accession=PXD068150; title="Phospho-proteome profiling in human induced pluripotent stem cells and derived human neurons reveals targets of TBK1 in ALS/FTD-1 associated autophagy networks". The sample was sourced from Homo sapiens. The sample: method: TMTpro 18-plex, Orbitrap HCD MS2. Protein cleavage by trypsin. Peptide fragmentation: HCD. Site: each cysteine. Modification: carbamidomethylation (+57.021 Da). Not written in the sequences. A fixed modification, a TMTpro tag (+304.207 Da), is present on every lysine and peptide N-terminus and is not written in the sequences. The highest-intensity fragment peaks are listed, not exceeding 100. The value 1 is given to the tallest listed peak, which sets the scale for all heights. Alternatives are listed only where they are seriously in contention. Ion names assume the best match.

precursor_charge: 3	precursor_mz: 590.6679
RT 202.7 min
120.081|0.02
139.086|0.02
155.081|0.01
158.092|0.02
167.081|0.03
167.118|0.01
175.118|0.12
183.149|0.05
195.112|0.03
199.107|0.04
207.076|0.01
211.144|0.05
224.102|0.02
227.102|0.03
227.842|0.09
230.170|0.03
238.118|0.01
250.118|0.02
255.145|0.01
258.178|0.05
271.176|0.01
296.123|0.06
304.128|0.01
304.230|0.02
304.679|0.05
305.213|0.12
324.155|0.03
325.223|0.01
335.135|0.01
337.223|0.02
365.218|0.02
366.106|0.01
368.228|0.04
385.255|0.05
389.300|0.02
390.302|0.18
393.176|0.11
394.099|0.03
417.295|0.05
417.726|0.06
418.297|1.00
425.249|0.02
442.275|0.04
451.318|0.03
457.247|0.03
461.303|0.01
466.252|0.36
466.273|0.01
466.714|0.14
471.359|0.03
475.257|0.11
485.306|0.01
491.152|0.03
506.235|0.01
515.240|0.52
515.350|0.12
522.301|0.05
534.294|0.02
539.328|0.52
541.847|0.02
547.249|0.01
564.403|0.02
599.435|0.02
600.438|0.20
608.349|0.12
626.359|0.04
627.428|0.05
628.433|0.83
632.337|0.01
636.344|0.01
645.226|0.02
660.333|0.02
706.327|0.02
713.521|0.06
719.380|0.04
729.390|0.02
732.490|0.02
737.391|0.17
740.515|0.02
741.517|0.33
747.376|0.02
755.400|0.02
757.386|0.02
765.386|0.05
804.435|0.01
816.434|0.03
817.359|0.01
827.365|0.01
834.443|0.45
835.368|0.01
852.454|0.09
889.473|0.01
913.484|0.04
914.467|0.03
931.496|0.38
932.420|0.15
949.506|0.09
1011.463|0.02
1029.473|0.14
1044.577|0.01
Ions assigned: 155.081 -> internal-PG; 158.092 -> y(1)-NH3; 167.118 -> internal-PP-CO; 175.118 -> y(1); 183.149 -> internal-PL-CO; 195.112 -> internal-PP; 199.107 -> internal-PE-CO; 211.144 -> internal-PL; 227.102 -> internal-PE; 271.176 -> y(2)-NH3; 304.679 -> y(6)-H3PO4++; 305.213 -> cleaved tag; 324.155 -> internal-PPE; 365.218 -> internal-PGPL; 368.228 -> y(3)-NH3; 385.255 -> y(3); 390.302 -> a(1); 394.099 -> internal-PES[+79.9663]; 417.726 -> y(8)-H3PO4++; 418.297 -> b(1); 425.249 -> y(4)-NH3; 442.275 -> y(4); 466.252 -> y(9)-H3PO4++; 466.714 -> y(8)++; 491.152 -> internal-PPES[+79.9663]; 506.235 -> y(9)-H2O++; 515.240 -> y(9)++; 515.350 -> b(2); 522.301 -> y(5)-NH3; 539.328 -> y(5); 600.438 -> a(3); 608.349 -> y(6)-H3PO4; 628.433 -> b(3); 645.226 -> internal-PPES[+79.9663]PG; 706.327 -> y(6); 713.521 -> a(4); 737.391 -> y(7)-H3PO4; 741.517 -> b(4); 817.359 -> y(7)-H2O; 834.443 -> y(8)-H3PO4; 835.368 -> y(7); 931.496 -> y(9)-H3PO4; 932.420 -> y(8); 1011.463 -> y(9)-H2O; 1029.473 -> y(9); 1044.577 -> y(10)-H3PO4
ID: LPLLPPES[+79.9663]PGPLR
Est. probability: 0.99
Modified residues: phosphorylation on S8
Calculated mass: 1768.9813 Da
Mass error: +0.3 ppm
Cleavages seen: 11 of 12
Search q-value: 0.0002
From protein: Protein scribble homolog (SCRIB, Q14160)
Location: 846-858
Species: Homo sapiens
Observed mass: 1768.982 Da
Residues whose order the peaks leave open: P11-L12